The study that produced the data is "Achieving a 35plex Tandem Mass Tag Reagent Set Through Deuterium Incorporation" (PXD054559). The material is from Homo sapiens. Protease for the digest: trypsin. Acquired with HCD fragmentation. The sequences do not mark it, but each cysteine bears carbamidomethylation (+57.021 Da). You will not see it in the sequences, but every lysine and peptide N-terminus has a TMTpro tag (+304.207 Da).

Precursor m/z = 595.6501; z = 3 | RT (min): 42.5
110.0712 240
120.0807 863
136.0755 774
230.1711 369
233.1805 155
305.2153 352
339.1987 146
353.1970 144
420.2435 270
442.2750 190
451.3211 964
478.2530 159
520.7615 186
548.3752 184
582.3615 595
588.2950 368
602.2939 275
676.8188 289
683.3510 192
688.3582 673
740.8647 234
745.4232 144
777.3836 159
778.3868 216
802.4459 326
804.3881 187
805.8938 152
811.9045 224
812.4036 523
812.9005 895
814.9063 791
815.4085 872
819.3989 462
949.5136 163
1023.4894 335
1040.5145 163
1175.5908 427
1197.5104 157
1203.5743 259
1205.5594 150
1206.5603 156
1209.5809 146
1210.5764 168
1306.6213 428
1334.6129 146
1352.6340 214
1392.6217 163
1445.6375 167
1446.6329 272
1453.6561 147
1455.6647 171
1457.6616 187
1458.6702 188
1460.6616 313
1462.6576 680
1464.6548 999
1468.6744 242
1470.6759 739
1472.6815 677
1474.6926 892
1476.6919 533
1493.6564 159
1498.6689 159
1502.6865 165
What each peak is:
- 120.0807: immonium F
- 136.0755: immonium Y
- 305.2153: whole tag
- 353.1970: b_3²⁺
- 420.2435: b_1
- 451.3211: y_1
- 520.7615: b_6²⁺
- 582.3615: y_2
- 602.2939: b_7²⁺
- 683.3510: y_8²⁺
- 688.3582: b_3-NH3
- 745.4232: y_3
- 802.4459: y_4
- 819.3989: b_4-NH3
- 949.5136: y_5
- 1023.4894: b_6-NH3
- 1040.5145: b_6
- 1175.5908: a_7
- 1203.5743: b_7
- 1306.6213: a_8
- 1334.6129: b_8
Top hit: DREMFGYMK 99%
PTMs: only the fixed ones | Chemical formula: C67[13C]14H127N15[15N]4O21S2 | Backbone bonds with an ion: 7 of 8 | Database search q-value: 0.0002